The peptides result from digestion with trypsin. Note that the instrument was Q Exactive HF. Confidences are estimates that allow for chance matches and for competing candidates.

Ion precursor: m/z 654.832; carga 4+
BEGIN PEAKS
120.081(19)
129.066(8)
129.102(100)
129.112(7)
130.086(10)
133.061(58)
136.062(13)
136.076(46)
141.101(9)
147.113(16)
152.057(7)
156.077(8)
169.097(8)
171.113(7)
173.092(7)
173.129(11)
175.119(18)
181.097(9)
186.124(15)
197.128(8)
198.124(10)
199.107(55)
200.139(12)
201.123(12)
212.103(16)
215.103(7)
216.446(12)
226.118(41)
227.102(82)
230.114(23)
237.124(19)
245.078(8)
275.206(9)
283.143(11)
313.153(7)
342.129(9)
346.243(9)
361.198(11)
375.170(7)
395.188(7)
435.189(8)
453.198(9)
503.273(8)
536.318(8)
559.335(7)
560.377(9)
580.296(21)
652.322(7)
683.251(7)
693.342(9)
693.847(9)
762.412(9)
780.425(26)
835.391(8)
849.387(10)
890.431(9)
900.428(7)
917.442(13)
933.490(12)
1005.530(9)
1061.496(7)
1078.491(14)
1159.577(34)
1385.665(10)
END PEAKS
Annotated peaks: y1 (147.11), y2 (275.21), y3 (346.24), y5 (560.38), y8 (933.49), y10 (1159.58), y10++ (580.30), y12 (1385.67), y12++ (693.34), b2++ (129.10), b7 (780.43), b9 (1005.53), b9++ (503.27), y1-NH3 (130.09), b7-H2O (762.41), PED internal (342.13), EPEP internal (453.20), y12++ iso1 (693.85)
Candidate: KKEPEPAPQPEPEPEDEETIAKK
Confidence in the match: probable, 90%
Could also be: none
Elemental formula: C114H182N28O42 | Theoretical neutral mass: 2615.2966 Da | Share of listed intensity explained: 31% | Bonds covered: 10 of 22 | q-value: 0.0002 | Precursor neutral mass: 2615.299 Da | Stretches of unproven order: E3-A7, P8-Q9, P10-E11, P12-E13, P14-E15, D16-E18, T19-I20